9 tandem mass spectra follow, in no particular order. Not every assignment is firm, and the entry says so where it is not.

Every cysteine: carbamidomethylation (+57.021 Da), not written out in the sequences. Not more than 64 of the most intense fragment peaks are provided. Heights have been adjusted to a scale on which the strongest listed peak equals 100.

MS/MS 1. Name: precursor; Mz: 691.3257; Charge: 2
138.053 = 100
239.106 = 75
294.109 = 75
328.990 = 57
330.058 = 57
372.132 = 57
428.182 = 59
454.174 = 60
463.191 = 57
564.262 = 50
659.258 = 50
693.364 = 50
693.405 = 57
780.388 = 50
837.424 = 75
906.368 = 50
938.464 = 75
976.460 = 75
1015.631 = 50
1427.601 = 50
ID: VGDGDTGSTFAAGAR 90%
Theoretical neutral mass: 1380.6270 Da
Mass error: +7.1 ppm
Bond coverage: 4 of 14
Peak assignments:
837.424 y9
938.464 y10
693.364 y7
780.388 y8

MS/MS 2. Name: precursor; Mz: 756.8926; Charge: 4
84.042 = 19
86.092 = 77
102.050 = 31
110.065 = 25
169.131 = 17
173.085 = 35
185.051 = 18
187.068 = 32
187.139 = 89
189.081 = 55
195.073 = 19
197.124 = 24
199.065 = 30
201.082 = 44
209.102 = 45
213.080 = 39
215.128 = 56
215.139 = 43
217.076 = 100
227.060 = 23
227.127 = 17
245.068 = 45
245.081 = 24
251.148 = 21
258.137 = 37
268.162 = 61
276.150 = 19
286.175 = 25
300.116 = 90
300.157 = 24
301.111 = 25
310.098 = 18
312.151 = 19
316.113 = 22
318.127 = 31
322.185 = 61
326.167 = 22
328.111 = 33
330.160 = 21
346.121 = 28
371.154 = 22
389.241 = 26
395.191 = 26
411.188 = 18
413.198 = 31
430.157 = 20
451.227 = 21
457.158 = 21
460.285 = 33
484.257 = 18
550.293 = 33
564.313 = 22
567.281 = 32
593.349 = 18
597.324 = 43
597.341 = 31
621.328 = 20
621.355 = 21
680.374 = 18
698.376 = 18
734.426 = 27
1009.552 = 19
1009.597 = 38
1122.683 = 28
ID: SETIATLVAEDETLDANELGEILHAIEK 60%
Peak assignments:
300.116 b3-H2O
460.285 y4
597.341 y5
318.127 b3
413.198 b4-H2O
389.241 y3
276.150 y2
1009.552 y9
698.376 b7-H2O

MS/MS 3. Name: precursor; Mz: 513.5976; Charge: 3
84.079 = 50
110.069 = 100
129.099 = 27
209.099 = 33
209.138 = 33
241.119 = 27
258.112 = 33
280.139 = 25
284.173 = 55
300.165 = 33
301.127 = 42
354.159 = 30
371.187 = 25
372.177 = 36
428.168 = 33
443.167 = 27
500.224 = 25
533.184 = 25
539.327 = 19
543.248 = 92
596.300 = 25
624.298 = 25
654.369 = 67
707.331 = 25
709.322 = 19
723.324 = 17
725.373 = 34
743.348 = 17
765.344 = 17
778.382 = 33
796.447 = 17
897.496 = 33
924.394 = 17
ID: KDDSPVTAADIAAHK 90%
Theoretical neutral mass: 1537.7736 Da
Mass error: -1.7 ppm
Bond coverage: 6 of 14
Peak assignments:
110.069 imm. H
543.248 b5
654.369 y6
284.173 y2
372.177 b7 2+
258.112 AAD internal
897.496 y9
624.298 b6-H2O
539.327 y5
743.348 b7
796.447 y8

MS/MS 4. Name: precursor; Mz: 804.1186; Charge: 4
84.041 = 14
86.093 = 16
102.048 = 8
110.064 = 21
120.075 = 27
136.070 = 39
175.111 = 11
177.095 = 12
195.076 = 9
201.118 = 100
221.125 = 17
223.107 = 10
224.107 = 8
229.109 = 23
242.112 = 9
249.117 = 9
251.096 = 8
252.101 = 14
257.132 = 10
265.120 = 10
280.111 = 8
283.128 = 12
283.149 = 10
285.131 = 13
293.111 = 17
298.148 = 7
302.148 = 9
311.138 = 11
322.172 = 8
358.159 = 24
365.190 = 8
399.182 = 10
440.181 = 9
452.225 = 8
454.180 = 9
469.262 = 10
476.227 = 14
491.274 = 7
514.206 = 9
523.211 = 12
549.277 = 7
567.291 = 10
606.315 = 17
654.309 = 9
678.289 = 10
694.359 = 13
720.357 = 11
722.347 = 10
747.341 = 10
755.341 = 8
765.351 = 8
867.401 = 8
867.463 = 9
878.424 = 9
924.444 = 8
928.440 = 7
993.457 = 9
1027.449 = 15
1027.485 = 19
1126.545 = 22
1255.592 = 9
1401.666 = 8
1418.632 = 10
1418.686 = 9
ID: DLELGGHMASYQSSATFYEVCFNHFFR 90%
Theoretical neutral mass: 3212.4120 Da
Mass error: +10.3 ppm
Bond coverage: 9 of 26
Peak assignments:
358.159 b3
1126.545 y8
606.315 y4
1027.449 y7
720.357 y5
722.347 b7
1418.632 y10
469.262 y3
993.457 b10-H2O
1255.592 y9
452.225 y3-NH3
765.351 b15-H2O 2+

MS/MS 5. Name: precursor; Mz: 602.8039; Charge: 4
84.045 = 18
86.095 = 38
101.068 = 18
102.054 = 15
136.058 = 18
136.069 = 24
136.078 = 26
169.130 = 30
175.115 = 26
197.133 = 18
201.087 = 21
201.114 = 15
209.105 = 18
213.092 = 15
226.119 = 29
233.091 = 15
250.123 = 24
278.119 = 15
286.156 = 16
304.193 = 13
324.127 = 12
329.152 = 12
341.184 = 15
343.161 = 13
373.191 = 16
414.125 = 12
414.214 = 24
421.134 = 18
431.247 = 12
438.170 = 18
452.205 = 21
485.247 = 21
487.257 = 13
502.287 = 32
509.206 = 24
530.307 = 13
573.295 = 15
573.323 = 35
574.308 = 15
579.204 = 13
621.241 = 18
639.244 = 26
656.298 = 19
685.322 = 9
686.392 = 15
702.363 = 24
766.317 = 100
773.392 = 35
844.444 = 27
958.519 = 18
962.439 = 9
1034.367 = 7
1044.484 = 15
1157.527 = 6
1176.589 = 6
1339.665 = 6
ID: NADHAEQPVVNYLLAAEAAQQR 90%
Theoretical neutral mass: 2407.1880 Da
Mass error: -0.6 ppm
Bond coverage: 6 of 21
Peak assignments:
766.317 b7
86.095 imm. L/I
773.392 y7
136.078 imm. Y
509.206 b5
702.363 y6
414.214 y3-NH3
485.247 y4-NH3
84.045 imm. E-H2O
438.170 b4
286.156 y2-NH3
102.054 imm. E
686.392 PVVNYL internal
1044.484 b10-NH3
343.161 y6-NH3 2+
685.322 y6-NH3
962.439 b9
1157.527 b11-H2O

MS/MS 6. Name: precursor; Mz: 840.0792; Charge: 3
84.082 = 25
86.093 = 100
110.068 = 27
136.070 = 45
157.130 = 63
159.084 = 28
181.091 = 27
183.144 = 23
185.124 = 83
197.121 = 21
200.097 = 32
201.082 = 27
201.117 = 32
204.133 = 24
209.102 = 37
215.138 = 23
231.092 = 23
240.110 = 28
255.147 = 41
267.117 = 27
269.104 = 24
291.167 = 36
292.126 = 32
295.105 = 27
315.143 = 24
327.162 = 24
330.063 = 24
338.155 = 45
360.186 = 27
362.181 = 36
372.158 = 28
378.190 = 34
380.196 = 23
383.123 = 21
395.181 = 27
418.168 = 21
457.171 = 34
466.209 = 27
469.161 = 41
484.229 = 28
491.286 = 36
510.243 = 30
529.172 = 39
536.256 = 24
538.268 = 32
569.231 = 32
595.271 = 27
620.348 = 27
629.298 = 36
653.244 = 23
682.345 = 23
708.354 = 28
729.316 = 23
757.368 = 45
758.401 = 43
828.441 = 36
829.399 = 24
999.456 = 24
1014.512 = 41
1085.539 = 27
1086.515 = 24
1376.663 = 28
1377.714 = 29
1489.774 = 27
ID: IAAGMDGNAEVIGAYAWAHELSSGK 90%
Theoretical neutral mass: 2517.1958 Da
Mass error: +7.9 ppm
Bond coverage: 6 of 24
Peak assignments:
86.093 imm. L/I
1014.512 y9
291.167 y3
491.286 y5
1376.663 y13
181.091 y4-NH3 2+
360.186 y4-H2O
1085.539 y10
84.082 imm. K-NH3
204.133 y2

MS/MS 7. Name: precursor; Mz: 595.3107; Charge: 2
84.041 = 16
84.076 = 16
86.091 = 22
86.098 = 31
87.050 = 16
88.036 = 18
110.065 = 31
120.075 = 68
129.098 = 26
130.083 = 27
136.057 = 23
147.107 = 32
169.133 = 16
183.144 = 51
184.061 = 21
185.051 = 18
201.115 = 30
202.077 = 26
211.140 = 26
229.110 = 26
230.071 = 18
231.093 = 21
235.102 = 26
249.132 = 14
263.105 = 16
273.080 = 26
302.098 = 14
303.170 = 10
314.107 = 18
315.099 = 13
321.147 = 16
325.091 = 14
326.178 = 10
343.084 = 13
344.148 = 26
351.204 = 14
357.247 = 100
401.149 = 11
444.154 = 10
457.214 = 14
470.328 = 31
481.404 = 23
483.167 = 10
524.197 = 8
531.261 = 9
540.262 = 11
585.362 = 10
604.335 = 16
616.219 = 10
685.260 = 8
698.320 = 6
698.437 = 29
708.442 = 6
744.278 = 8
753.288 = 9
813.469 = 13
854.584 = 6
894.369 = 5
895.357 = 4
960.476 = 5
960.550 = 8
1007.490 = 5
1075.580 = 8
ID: NDFDLDLPIK 99%
Theoretical neutral mass: 1188.6027 Da
Mass error: +3.5 ppm
Bond coverage: 7 of 9
Peak assignments:
357.247 y3
86.098 imm. L/I
470.328 y4
698.437 y6
813.469 y7
585.362 y5
960.550 y8
1075.580 y9

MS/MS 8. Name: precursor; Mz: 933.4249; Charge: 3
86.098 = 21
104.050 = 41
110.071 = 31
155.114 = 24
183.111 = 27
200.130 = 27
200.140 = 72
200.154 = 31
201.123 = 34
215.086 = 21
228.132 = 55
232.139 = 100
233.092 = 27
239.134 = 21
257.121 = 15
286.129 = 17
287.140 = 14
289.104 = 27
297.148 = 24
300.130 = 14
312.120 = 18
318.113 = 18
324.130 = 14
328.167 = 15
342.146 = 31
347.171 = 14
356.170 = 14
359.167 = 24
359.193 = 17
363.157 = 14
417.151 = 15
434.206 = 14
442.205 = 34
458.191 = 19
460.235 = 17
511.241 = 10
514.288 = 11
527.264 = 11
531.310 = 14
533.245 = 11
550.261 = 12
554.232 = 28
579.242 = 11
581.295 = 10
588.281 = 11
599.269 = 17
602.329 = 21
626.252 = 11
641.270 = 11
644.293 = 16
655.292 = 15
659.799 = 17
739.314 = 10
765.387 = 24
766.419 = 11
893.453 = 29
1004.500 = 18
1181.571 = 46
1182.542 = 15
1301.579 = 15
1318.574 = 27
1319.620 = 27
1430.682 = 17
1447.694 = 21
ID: NLMTVGEMSSTSLEHCQQYAALDGR 90%
Theoretical neutral mass: 2797.2469 Da
Mass error: +2.1 ppm
Bond coverage: 7 of 24
Peak assignments:
232.139 y2
200.140 a2
228.132 b2
104.050 imm. M
442.205 b4-H2O
342.146 b3-NH3
110.071 imm. H
893.453 y8
1318.574 y11
765.387 y7
86.098 imm. L/I
602.329 y6
318.113 GEM internal
659.799 y11 2+
417.151 CQQ internal
1301.579 y11-NH3
347.171 y3
434.206 QYAA internal

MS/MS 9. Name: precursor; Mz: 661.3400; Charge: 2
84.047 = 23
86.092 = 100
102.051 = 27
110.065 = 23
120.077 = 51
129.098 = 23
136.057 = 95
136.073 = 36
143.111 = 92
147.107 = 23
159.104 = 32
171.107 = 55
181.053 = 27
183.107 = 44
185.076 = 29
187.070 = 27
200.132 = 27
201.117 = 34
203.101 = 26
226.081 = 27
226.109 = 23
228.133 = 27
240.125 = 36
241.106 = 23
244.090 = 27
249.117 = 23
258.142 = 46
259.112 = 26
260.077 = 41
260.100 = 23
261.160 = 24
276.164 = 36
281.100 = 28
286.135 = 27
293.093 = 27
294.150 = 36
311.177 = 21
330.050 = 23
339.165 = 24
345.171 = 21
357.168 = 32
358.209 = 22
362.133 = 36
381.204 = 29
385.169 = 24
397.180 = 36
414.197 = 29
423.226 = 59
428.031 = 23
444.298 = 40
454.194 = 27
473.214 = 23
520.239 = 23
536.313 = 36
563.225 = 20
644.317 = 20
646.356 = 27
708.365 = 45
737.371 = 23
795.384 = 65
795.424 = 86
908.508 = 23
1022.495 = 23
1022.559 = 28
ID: GLENLSGDLFEK 90%
Theoretical neutral mass: 1320.6561 Da
Mass error: +7.0 ppm
Bond coverage: 5 of 11
Peak assignments:
795.384 y7
423.226 y3
258.142 y2-H2O
708.365 y6
397.180 b4-NH3
536.313 y4
414.197 b4

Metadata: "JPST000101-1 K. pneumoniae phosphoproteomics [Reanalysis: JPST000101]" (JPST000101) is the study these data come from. Derived from Klebsiella pneumoniae. Enzyme: trypsin. Instrument used: TripleTOF 5600.